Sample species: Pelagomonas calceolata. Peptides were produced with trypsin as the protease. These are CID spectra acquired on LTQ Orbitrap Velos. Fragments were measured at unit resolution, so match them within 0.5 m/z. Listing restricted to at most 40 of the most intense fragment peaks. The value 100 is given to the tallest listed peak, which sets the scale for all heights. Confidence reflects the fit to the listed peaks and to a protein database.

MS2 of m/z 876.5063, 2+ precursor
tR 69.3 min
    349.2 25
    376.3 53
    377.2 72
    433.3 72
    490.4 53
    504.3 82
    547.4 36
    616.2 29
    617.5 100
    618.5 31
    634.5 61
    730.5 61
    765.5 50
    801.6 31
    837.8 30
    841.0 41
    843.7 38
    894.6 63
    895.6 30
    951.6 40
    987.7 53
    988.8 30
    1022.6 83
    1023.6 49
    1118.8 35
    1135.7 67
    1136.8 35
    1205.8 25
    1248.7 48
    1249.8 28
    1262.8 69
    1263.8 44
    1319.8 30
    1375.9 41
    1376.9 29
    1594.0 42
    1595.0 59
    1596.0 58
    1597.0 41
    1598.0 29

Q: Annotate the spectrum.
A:
617.5: y4
1022.6: b8
504.3: y3
377.2: b1
433.3: y2
1262.8: y11
1135.7: b9
894.6: b6
634.5: b4
730.5: y5
490.4: b2
987.7: y8
376.3: y1
765.5: b5
1023.6: b8 13C
1248.7: b10
1263.8: y11 13C
1375.9: y12
951.6: b7
547.4: b3
1118.8: y9
1136.8: b9 13C
618.5: y4 13C
801.6: y6
988.8: y8 13C
895.6: b6 13C
1319.8: b11
616.2: b4-H2O
1376.9: y12 13C
1249.8: b10 13C
1205.8: y10
349.2: a1

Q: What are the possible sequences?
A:
- (+229.16)-FLGSMEGAILAGK(+229.16) (0.99)

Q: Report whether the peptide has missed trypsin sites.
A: No missed cleavages.

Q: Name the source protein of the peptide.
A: Amine oxidase (PECAL_3P16910, A0A8J2WXS0), residues 574 to 586; the same sequence is also encoded elsewhere (other genes: 1).

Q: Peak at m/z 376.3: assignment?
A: Identity of m/z 376.3: y1 - the last residue (K), charge 1+.